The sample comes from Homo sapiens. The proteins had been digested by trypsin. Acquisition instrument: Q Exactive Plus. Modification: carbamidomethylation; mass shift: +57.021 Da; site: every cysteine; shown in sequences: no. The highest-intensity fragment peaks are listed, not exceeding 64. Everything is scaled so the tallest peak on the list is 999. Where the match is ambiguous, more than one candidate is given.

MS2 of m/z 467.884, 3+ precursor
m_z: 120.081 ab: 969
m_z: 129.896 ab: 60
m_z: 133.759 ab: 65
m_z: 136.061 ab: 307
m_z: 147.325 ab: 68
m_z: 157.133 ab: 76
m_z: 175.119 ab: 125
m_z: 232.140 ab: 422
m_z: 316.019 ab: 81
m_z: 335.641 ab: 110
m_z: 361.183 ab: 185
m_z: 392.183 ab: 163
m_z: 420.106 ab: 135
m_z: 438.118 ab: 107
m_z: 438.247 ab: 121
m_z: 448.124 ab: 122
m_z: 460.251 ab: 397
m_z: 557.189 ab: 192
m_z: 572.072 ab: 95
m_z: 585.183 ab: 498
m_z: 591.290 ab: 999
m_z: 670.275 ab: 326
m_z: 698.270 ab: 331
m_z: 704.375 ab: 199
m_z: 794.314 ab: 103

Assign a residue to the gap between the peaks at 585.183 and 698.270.
The gap equals 113.087 and corresponds to leucine or isoleucine (L/I), which has a residue mass of 113.084.

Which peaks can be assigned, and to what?
y1 = 175.119, y2 = 232.140, y3 = 361.183, y4 = 460.251, y5 = 591.290, y6 = 704.375, b3 = 448.124, b4 = 585.183, b5 = 698.270, a4 = 557.189, a5 = 670.275, int GY(+79.97)H = 438.118, immonium F = 120.081

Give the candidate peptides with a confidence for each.
1. FGY(+79.97)HIIMVEGR (prob. 0.99)

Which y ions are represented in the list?
y1, y2, y3, y4, y5 and y6.

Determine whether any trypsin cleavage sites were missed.
No.

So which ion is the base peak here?
Ion y5 is the peak at m/z 591.290: the last 5 residues (MVEGR), charge 1+.

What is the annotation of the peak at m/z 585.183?
The annotation at m/z 585.183 is b4, which stands for the first 4 residues (FGYH), charge 1+.